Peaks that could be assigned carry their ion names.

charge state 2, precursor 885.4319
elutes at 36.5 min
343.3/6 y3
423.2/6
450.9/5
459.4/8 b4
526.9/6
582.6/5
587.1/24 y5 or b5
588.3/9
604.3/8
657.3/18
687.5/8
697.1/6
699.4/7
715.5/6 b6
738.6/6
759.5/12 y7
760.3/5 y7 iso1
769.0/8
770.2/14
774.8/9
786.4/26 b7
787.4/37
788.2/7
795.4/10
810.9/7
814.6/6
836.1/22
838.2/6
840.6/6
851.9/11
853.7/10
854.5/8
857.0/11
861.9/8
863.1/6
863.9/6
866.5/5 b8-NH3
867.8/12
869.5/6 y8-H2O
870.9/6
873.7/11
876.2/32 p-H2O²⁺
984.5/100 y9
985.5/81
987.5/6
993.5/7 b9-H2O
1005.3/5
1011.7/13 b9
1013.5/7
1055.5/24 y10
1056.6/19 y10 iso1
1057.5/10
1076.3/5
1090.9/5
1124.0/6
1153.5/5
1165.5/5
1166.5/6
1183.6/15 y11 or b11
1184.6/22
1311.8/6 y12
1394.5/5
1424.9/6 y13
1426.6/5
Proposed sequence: TDEIQQAPQTADEAPR - near certain, 99%
Modifications: none | Formula: C72H116N22O30 | Calculated mass: 1768.8228 Da | Intensity explained: 40% | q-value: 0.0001 | Observed mass: 1768.849 Da | Order taken from the database: T1-E3, P8-Q9, T10-E13, A14-R16

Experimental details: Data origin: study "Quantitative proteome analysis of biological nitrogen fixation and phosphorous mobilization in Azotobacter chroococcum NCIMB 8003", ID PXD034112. Conditions of this sample: organism: Azotobacter chroococcum; strain: NCIMB 8003; material: cells. The digest was prepared with trypsin. Acquisition details: instrument Orbitrap Fusion, fragmentation CID. MS2 resolution: low (0.5 m/z tolerance).